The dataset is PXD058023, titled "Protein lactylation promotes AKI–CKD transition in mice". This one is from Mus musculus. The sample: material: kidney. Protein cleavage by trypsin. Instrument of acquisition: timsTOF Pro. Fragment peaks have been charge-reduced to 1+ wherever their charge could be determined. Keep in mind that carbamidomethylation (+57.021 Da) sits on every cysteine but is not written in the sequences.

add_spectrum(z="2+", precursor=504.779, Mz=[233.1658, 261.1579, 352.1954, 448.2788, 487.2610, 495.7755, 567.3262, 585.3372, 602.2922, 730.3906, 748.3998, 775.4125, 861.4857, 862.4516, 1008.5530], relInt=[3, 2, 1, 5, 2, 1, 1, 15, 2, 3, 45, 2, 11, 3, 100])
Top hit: FLYHK[+86.0368]SK [90%]
PTMs: hydroxyisobutyrylation on K5
Formula: C49H73N11O12
Share of listed intensity explained: 99%
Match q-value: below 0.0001
Organism: Mus musculus
Peak identities: y3+ = 448.2788 | y4+ = 585.3372 | y5+ = 748.3998 | y6+ = 861.4857 | b2+ = 261.1579 | b5+ = 775.4125 | b6+ = 862.4516 | y4-H2O+ = 567.3262 | y5-H2O+ = 730.3906 | a2+ = 233.1658 | precursor-H2O++ = 495.7755 | precursor+ = 1008.5530 | internal YHK[+86.0368]S = 602.2922